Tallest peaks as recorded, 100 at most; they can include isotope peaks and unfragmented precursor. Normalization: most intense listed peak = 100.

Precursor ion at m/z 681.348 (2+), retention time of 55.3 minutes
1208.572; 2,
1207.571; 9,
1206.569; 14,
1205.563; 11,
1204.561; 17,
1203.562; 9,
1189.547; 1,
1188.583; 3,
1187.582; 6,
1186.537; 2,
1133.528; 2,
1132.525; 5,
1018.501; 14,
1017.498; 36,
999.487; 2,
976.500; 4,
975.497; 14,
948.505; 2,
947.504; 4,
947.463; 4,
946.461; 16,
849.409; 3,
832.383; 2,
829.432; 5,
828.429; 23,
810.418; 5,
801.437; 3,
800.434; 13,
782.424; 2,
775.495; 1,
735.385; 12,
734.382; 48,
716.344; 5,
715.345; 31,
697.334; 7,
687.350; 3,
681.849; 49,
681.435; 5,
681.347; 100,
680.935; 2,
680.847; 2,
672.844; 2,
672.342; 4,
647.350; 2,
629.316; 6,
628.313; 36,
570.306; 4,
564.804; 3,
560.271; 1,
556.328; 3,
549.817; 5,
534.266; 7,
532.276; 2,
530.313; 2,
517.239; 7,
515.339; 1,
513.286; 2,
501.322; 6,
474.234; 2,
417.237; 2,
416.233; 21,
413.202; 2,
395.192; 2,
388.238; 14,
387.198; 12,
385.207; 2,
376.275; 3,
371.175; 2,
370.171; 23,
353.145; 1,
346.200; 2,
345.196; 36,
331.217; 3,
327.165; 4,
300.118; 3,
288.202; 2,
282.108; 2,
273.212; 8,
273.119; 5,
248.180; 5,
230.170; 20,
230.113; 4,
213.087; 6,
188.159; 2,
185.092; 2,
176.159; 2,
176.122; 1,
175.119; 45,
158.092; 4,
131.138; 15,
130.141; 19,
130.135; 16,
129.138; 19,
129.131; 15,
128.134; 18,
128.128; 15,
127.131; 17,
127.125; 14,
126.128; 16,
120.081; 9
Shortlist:
1. (+229.16)-DAPDSIFPDR: firm
Molecular formula: C57[13C]4H93N14[15N]O20 | Explained intensity: 85% | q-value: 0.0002 | From protein: No-mechanoreceptor potential A long isoform (nompA, Q9BMD5) | Residues: 707-716 | Species: Drosophila melanogaster | Stretches of unproven order: P8-D9
Peaks accounted for:
681.347 p^2
681.849 p^2 isotope
734.382 y6
175.119 y1
1017.498 y9
628.313 b4
345.196 b1
715.345 b5
828.429 b6
370.171 y3-NH3
416.233 b2
230.170 intact tag
129.138 reporter ion
130.141 reporter ion
128.134 reporter ion
127.131 reporter ion
946.461 y8
126.128 reporter ion
130.135 reporter ion
131.138 reporter ion
128.128 reporter ion
129.131 reporter ion
1018.501 y9 isotope
388.238 a2
975.497 b7
127.125 reporter ion
800.434 a6
387.198 y3
735.385 y6 isotope
120.081 immonium F
534.266 y4
517.239 y4-NH3
697.334 b5-H2O
213.087 PD internal
629.316 b4 isotope
1187.582 b9
829.432 b6 isotope
810.418 b6-H2O
273.119 y2-NH3
716.344 b5 isotope
976.500 b7 isotope
947.463 y8 isotope
947.504 a7
672.342 p-H2O^2
158.092 y1-NH3
849.409 y7
300.118 PDS internal
687.350 a5
801.437 a6 isotope
1188.583 b9 isotope
647.350 y5
346.200 b1 isotope
672.844 p-H2O^2 isotope
999.487 y9-H2O
417.237 b2 isotope
832.383 y7-NH3
371.175 y3-NH3 isotope
413.202 PDSI internal
948.505 a7 isotope
513.286 b3
282.108 PDS-H2O internal
185.092 PD-CO internal
176.122 y1 isotope
560.271 PDSIF internal

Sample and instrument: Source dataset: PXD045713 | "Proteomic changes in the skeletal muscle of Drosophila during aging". Taxon: Drosophila melanogaster. Digest: trypsin. Instrument used: Orbitrap Fusion. Fragmentation used: HCD.